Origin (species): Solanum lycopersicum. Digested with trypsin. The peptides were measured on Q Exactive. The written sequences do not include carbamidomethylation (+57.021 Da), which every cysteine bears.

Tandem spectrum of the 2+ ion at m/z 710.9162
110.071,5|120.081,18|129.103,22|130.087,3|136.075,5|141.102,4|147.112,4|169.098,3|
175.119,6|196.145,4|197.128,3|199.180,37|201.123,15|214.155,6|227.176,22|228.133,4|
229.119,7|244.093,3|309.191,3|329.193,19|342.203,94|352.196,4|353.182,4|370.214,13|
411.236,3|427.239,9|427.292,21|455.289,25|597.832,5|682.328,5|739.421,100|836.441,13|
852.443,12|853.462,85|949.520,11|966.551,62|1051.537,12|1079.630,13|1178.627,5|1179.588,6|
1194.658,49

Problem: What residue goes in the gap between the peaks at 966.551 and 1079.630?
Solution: For a gap of 113.079, the match is leucine or isoleucine (L/I), with residue mass 113.084.

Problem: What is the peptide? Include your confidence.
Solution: LIDILNPANKPGR (confidence 99%)

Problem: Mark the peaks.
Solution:
ion	m/z
int PA-28	141.102
int PA	169.098
y1	175.119
a2	199.180
int ID-28	201.123
b2	227.176
int LN	228.133
int ID	229.119
y3	329.193
b3	342.203
y7^2	370.214
int PANK	411.236
y8^2	427.239
a4	427.292
b4	455.289
y11^2	597.832
y7	739.421
y8-17	836.441
y8	853.462
y9-17	949.520
y9	966.551
y10	1079.630
y11	1194.658

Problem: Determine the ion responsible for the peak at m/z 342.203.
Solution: That's b3 at m/z 342.203, in other words the first 3 residues (LID), charge 1+.

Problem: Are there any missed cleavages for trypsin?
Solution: Missed sites: 0.

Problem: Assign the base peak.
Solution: That's y7 at m/z 739.421, in other words the last 7 residues (PANKPGR), charge 1+.

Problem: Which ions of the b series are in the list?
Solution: b2, b3 and b4.